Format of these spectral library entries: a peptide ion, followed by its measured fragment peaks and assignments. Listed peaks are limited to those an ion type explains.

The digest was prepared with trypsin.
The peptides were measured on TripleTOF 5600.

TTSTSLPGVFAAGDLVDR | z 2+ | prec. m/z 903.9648
[
1216.623: 100 (y12)
573.289: 31 (b6-H2O)
963.503: 25 (y9)
591.295: 20 (b6)
816.429: 18 (y8)
674.347: 11 (y6)
844.448: 11 (b9)
502.297: 8 (y4)
460.210: 8 (b5-H2O)
1329.700: 7 (y13)
1062.557: 7 (b11)
290.146: 5 (y2)
826.426: 5 (b9-H2O)
1416.738: 5 (y14)
373.171: 4 (b4-H2O)
1604.814: 4 (y16)
608.815: 4 (y12(2+))
894.943: 4 (prec-H2O(2+))
665.362: 4 (y13(2+))
991.496: 4 (b10)
203.101: 3 (b2)
]
Confidence: 99%

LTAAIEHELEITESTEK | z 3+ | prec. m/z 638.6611
[
850.424: 100 (y15(2+))
694.330: 69 (y6)
900.935: 55 (y16(2+))
936.462: 48 (y8)
215.140: 46 (b2)
1315.636: 34 (y11)
1178.576: 30 (y10)
807.406: 29 (y7)
187.145: 28 (a2)
464.232: 27 (y4)
1049.533: 25 (y9)
509.235: 23 (int. IEHE)
593.279: 23 (y5)
554.288: 20 (b10(2+))
632.663: 18 (prec-H2O(3+))
268.165: 18 (b3-H2O)
197.128: 17 (b2-H2O)
865.442: 17 (b8)
1444.691: 17 (y12)
1107.583: 14 (b10)
814.914: 12 (y14(2+))
841.421: 11 (y15-H2O(2+))
173.091: 11 (int. TA)
1426.662: 9 (y12-H2O)
1220.655: 9 (b11)
258.145: 9 (y2-H2O)
110.071: 9 (imm. H)
]
Confidence: 99%

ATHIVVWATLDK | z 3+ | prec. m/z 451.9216
[
310.152: 100 (b3)
159.092: 65 (imm. W)
733.384: 43 (y6)
262.138: 42 (y2)
621.370: 41 (b6)
423.232: 41 (b4)
476.263: 41 (y4)
110.070: 35 (imm. H)
522.294: 33 (b5)
547.299: 32 (y5)
292.141: 27 (b3-H2O)
529.298: 26 (y5-H2O)
375.222: 23 (y3)
129.102: 16 (y1-H2O)
187.143: 16 (int. TL-CO)
715.375: 14 (y6-H2O)
130.086: 12 (y1-NH3)
367.195: 11 (y6(2+))
458.263: 11 (y4-H2O)
239.113: 11 (int. TH)
147.111: 10 (y1)
716.362: 10 (y6-NH3)
245.112: 8 (y2-NH3)
215.137: 7 (int. TL)
173.092: 6 (b2)
445.922: 6 (prec-H2O(3+))
504.293: 6 (b5-H2O)
807.449: 6 (b7)
]
Confidence: 99%